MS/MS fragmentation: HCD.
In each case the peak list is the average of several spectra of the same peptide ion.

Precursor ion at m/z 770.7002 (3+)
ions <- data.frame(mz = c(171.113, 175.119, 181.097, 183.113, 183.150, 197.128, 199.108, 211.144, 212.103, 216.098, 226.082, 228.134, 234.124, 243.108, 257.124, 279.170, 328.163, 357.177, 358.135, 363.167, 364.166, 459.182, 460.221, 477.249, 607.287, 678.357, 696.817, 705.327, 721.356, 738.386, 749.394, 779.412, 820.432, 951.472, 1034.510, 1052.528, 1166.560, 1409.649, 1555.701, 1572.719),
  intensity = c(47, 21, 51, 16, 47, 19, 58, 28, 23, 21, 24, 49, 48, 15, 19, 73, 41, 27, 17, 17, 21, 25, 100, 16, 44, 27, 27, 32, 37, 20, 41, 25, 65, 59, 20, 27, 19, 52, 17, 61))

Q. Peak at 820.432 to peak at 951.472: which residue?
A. The residue matching the gap of 131.040 is methionine (M), residue mass 131.040.

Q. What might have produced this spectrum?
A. INELAHAAMTNQDYPTFNFL
Assignment confidence: 0.99

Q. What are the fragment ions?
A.
y2	279.170
y6	738.386
b2	228.134
b3	357.177
b6	678.357
b7	749.394
b8	820.432
b9	951.472
b10	1052.528
b11	1166.560
b13	1409.649
b13^2	705.327
b14	1572.719
y6-17	721.356
b10-18	1034.510
b13-17^2	696.817
internal PT-28	171.113
internal PT-18	181.097
internal PT	199.108
internal TN	216.098
internal NQ	243.108
internal NQD	358.135
internal TFN	363.167
internal TNQD	459.182
internal PTFN	460.221
internal PTFNF	607.287